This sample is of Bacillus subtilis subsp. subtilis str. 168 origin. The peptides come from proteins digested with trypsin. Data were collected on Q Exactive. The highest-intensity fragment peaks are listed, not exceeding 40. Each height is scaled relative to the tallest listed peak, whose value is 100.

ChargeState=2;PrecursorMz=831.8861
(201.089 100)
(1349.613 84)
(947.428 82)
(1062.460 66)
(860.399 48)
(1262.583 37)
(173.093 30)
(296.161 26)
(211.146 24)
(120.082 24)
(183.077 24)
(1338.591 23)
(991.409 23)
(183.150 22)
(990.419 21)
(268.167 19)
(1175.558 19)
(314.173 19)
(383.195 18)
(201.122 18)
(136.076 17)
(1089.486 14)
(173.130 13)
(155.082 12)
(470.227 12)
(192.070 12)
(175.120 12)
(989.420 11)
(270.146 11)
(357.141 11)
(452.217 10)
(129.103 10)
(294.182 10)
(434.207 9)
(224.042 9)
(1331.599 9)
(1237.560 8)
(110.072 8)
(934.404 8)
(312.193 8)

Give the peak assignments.
860.40 = y6; 947.43 = y7 +S; 1062.46 = y8 +D; 1175.56 = y9 +I; 1262.58 = y10 +S; 1349.61 = y11 +S; 201.09 = b2 +EA; 314.17 = b3 +I; 1331.60 = y11-H2O; 183.08 = b2-H2O; 296.16 = b3-H2O; 383.20 = b4-H2O; 470.23 = b5-H2O; 173.09 = a2; 120.08 = Imm-F; 136.08 = Imm-Y

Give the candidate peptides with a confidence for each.
  EAISSIDSPYRDFY (99%)

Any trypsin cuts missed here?
The sequence shows 1: after R11.

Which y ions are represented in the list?
y6, y7, y8, y9, y10 and y11.